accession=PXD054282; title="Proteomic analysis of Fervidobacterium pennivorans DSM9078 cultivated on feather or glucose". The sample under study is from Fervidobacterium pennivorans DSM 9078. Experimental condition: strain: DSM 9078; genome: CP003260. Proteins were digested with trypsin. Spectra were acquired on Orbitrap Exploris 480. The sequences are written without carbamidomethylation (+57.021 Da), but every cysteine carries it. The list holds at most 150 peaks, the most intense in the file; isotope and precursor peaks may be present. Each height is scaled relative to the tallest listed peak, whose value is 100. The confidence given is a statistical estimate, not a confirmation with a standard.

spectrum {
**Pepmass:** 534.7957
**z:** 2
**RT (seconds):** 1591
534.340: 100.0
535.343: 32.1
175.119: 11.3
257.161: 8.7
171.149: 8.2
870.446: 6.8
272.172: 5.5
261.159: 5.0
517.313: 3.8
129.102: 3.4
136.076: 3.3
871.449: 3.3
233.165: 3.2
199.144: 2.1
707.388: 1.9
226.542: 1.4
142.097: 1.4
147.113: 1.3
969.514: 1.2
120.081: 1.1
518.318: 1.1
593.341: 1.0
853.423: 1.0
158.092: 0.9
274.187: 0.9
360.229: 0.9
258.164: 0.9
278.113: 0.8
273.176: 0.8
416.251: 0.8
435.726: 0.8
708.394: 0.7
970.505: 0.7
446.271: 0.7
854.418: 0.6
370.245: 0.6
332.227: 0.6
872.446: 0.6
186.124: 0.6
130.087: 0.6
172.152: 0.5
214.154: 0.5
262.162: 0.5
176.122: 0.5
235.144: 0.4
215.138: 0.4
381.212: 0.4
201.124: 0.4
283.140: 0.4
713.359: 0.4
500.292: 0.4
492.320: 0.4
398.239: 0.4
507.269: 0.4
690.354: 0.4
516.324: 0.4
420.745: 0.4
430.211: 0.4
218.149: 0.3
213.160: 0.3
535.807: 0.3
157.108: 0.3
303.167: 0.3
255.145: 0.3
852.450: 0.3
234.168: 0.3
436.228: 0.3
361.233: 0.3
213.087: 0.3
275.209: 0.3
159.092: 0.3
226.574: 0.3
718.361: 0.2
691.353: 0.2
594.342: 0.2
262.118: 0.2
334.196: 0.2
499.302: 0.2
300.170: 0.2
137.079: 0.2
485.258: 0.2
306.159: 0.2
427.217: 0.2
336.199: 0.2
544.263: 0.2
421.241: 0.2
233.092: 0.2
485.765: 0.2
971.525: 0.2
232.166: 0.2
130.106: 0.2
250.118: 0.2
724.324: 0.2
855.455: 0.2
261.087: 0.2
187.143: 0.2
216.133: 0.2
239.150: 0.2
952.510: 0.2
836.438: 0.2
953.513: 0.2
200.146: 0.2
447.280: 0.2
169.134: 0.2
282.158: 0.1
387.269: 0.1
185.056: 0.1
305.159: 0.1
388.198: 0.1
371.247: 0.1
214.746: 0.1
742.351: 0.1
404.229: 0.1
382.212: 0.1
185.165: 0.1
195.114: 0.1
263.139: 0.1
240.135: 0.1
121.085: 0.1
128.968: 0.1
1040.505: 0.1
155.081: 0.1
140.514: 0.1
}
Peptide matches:
1. VVYNFNGKK | high
Modified residues: none
Mass error: +0.4 ppm
Intensity explained: 17%
Bonds covered: 8 of 8
Protein's organism: Fervidobacterium pennivorans
Specificity: one end was not made by the enzyme
Peak assignments: imm. F at 120.081 | imm. F iso1 at 121.085 | y1-H2O at 129.102 | y1-NH3 at 130.087 | y1-H2O iso1 at 130.106 | imm. Y at 136.076 | imm. Y iso1 at 137.079 | y1 at 147.113 | a2 at 171.149 | a2 iso1 at 172.152 | b2 at 199.144 | b2 iso1 at 200.146 | y2 at 275.209 | y3 at 332.227 | y7-NH3++ at 427.217 | y7++ at 435.726 | y7++ iso1 at 436.228 | y4 at 446.271 | y8++ at 485.258 | y5 at 593.341 | y5 iso1 at 594.342 | y6-NH3 at 690.354 | y6-NH3 iso1 at 691.353 | y6 at 707.388 | y6 iso1 at 708.394 | y7-NH3 at 853.423 | y7 at 870.446 | y7 iso1 at 871.449 | y7 iso2 at 872.446 | y8 at 969.514